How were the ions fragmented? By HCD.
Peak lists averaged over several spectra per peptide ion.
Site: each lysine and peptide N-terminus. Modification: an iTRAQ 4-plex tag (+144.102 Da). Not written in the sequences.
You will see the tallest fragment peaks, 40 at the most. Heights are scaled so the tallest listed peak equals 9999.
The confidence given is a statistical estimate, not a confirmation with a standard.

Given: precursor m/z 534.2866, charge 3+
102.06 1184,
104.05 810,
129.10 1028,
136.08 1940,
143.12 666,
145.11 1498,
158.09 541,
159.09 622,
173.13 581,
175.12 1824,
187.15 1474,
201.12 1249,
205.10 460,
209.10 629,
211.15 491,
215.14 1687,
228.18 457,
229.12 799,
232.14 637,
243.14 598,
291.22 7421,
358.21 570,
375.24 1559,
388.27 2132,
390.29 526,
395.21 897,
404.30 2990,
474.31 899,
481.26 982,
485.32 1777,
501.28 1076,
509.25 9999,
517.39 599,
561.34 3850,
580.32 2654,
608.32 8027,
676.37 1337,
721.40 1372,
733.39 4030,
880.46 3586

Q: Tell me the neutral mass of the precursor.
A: 1599.838 Da, i.e. (m/z − 1.00728) × 3.

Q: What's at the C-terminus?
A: R, arginine.

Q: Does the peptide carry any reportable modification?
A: No, none to report.

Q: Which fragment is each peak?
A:
- 175.12: y1 +R
- 375.24: y3 +SL
- 474.31: y4 +V
- 561.34: y5 +S
- 676.37: y6 +D
- 733.39: y7 +G
- 880.46: y8 +F
- 232.14: b1 +S
- 395.21: b2 +Y
- 509.25: b3 +N
- 608.32: b4 +V
- 721.40: b5 +L
- 158.09: y1-NH3
- 358.21: y3-NH3
- 481.26: a3
- 580.32: a4
- 173.13: internal-SL-CO
- 201.12: internal-SL
- 205.10: internal-FG
- 136.08: immonium Y
- 145.11: whole tag

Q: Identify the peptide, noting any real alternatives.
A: {"SYNVLFGDSVSLR": "very high"}

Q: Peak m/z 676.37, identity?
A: That's y6 at m/z 676.37, in other words the last 6 residues (DSVSLR), charge 1+.

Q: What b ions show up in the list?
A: b1, b2, b3, b4 and b5.

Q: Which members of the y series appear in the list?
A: y1, y3, y4, y5, y6, y7 and y8.